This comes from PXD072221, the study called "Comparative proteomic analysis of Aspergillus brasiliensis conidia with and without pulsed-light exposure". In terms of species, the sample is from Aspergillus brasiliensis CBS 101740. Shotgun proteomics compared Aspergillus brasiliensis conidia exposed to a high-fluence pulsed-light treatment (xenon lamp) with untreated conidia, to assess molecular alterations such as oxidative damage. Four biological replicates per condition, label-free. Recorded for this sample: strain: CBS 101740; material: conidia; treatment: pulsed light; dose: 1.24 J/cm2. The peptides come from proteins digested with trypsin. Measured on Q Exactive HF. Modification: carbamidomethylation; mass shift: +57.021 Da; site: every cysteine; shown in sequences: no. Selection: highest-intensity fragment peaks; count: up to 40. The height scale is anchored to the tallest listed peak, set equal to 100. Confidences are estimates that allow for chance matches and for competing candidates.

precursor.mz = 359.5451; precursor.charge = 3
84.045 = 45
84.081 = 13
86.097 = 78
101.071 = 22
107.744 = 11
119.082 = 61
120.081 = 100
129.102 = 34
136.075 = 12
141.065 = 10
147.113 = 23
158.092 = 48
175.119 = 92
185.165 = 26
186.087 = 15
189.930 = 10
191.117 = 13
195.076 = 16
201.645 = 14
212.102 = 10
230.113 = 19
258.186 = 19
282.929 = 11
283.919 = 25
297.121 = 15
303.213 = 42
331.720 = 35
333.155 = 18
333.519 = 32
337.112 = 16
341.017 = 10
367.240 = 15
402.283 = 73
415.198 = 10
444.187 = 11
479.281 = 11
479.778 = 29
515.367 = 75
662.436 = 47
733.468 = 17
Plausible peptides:
#1 TQNAFLVKR - almost certain
Modified residues: none
Elemental formula: C48H81N15O13
Monoisotopic mass: 1075.6138 Da
Mass error: -0.3 ppm
Bonds covered: 7 of 8
From protein: Ribosomal eL28/Mak16 domain-containing protein (ASPBRDRAFT_198802, A0A1L9UC31)
Location: 16-24
Taxon: Aspergillus brasiliensis
Neutral mass: 1075.613 Da
Order not shown by the fragments: T1-Q2
Fragment ions:
imm Q-NH3: 84.045
imm K-NH3: 84.081
imm L/I: 86.097
imm Q: 101.071
imm F: 120.081
y1-NH3: 158.092
y1: 175.119
int NA: 186.087
y3 2+: 201.645
b2-H2O: 212.102
b2: 230.113
y4 2+: 258.186
y2: 303.213
y5 2+: 331.720
int NAF: 333.155
y6 2+: 367.240
y3: 402.283
b4: 415.198
y8-NH3 2+: 479.778
y4: 515.367
y5: 662.436
y6: 733.468